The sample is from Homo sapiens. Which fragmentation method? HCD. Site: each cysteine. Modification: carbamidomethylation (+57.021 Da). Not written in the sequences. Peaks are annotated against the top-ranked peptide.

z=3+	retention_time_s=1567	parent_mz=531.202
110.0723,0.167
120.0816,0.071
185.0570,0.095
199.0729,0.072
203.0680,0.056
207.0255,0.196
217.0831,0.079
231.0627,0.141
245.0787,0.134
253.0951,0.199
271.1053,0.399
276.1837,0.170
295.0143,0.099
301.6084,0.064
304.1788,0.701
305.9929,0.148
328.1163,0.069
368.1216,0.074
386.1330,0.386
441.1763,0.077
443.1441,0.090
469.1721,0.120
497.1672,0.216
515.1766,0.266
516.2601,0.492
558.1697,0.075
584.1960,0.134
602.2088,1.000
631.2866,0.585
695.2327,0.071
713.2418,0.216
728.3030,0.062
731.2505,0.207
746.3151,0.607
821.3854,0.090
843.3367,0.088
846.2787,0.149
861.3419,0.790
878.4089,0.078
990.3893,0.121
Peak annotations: [(110.07, "immonium H"), (120.08, "immonium F"), (199.07, "internal ES-H2O"), (203.07, "internal DD-CO"), (217.08, "internal ES"), (231.06, "internal DD"), (245.08, "internal DE"), (253.10, "y2-H2O"), (271.11, "y2"), (276.18, "a2"), (301.61, "y5²⁺"), (304.18, "b2"), (328.12, "internal PDD"), (368.12, "y3-H2O"), (386.13, "y3"), (443.14, "internal PDDD"), (469.17, "internal SEDH"), (497.17, "y4-H2O"), (515.18, "y4"), (516.26, "b4"), (558.17, "internal PDDDD"), (584.20, "y5-H2O"), (602.21, "y5"), (631.29, "b5"), (713.24, "y6-H2O"), (728.30, "b6-H2O"), (731.25, "y6"), (746.32, "b6"), (843.34, "b7-H2O"), (846.28, "y7"), (861.34, "b7"), (990.39, "b8")]
Plausible peptides:
  RFPDDDDESEDHD: 99%
PTMs: none
Chemical formula: C63H86N18O31
Share of listed intensity explained: 90%
Cleavages seen: 9 of 12
Protein: Osteomodulin (OMD, Q99983)
Residues: 382-394
Taxon: Homo sapiens
Observed mass: 1590.584 Da